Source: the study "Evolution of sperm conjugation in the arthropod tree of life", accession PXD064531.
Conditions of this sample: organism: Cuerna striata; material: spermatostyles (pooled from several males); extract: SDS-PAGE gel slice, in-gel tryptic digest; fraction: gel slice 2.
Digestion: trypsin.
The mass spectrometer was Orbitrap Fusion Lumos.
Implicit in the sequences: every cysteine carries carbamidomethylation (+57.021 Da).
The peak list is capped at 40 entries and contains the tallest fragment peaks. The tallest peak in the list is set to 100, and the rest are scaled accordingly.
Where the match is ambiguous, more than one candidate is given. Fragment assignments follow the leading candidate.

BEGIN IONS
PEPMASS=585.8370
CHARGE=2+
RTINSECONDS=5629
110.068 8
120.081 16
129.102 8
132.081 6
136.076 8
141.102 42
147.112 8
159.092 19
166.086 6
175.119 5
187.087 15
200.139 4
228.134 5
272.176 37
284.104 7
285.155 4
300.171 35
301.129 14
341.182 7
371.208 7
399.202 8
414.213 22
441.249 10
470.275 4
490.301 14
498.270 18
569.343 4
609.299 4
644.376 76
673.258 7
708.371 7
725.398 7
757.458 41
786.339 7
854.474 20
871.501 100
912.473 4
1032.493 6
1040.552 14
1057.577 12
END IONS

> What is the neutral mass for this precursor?
A neutral mass of 1169.659 Da follows from (m/z − 1.00728) × 2.

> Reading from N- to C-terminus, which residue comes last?
The residue is lysine (K).

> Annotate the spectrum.
| m/z | ion |
|---|---|
| 147.112 | y(1) +K |
| 490.301 | y(4) +PFV |
| 644.376 | y(6) +GP |
| 757.458 | y(7) +L |
| 871.501 | y(8) +N |
| 1057.577 | y(9) +W |
| 300.171 | b(2) +LW |
| 414.213 | b(3) +N |
| 129.102 | y(1)-H2O |
| 854.474 | y(8)-NH3 |
| 1040.552 | y(9)-NH3 |
| 272.176 | a(2) |
| 200.139 | internal NL-CO |
| 228.134 | internal NL |
| 285.155 | internal NLG |
| 301.129 | internal WN |
| 399.202 | internal GPPF |
| 441.249 | internal PPFV |
| 120.081 | Imm-F |
| 159.092 | Imm-W |

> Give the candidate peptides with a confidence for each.
LWNLGPPFVK, firm

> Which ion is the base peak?
The ion y(8) gives the peak at m/z 871.501; it corresponds to the last 8 residues (NLGPPFVK), charge 1+.

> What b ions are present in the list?
b2 and b3.